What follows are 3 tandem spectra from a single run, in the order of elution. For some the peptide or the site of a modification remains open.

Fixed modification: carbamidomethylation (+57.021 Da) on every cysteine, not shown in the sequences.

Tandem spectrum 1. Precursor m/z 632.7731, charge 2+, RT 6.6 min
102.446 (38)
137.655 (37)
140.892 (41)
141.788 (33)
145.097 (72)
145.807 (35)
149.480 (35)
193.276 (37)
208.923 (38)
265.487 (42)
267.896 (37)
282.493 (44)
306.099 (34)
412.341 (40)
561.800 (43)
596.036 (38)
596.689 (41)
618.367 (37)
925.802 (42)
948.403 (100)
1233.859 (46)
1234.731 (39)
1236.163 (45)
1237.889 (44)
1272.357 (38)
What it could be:
1. RCWNGQGACR | low, 60%
Labelled peaks:
y8+ 948.403

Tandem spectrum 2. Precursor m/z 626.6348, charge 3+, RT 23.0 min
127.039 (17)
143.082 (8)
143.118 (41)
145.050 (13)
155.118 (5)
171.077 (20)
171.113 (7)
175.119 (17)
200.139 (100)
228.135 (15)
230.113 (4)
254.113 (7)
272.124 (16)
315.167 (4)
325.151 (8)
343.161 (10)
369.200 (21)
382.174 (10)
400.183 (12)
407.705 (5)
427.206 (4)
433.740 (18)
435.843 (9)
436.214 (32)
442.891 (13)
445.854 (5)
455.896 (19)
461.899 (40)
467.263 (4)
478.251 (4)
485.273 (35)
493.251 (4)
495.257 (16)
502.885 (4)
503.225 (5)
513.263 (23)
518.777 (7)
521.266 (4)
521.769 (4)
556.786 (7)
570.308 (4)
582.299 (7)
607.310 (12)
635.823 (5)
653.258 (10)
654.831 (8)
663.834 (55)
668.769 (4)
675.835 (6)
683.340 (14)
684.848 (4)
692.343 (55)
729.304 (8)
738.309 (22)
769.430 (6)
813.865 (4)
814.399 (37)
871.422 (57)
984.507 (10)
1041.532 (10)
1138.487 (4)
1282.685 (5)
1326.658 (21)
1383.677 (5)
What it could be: unidentified

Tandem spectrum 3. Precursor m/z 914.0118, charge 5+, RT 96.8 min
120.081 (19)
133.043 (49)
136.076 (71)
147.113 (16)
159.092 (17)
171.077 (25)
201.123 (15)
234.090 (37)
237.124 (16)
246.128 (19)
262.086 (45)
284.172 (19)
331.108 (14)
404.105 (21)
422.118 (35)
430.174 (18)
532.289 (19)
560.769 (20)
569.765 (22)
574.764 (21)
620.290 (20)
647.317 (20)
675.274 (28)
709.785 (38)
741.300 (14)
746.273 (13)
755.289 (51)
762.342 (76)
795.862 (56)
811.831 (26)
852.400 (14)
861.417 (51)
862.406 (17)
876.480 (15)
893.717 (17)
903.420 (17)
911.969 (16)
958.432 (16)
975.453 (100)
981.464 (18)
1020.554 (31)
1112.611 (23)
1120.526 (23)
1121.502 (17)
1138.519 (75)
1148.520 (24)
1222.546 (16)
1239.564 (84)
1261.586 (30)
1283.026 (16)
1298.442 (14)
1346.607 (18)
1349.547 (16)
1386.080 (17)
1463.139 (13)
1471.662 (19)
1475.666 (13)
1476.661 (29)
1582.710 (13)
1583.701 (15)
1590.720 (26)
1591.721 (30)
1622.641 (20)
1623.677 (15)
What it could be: none found

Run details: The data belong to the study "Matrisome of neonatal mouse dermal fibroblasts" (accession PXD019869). The sample derives from Mus musculus. Conditions of this sample: material: extracellular matrix deposited by neonatal dermal fibroblasts; genotype: wild type; extract: decellularized matrix, urea solubilized, deglycosylated, Lys-C/trypsin digest. The protease here was trypsin. Measured on LTQ Orbitrap Velos.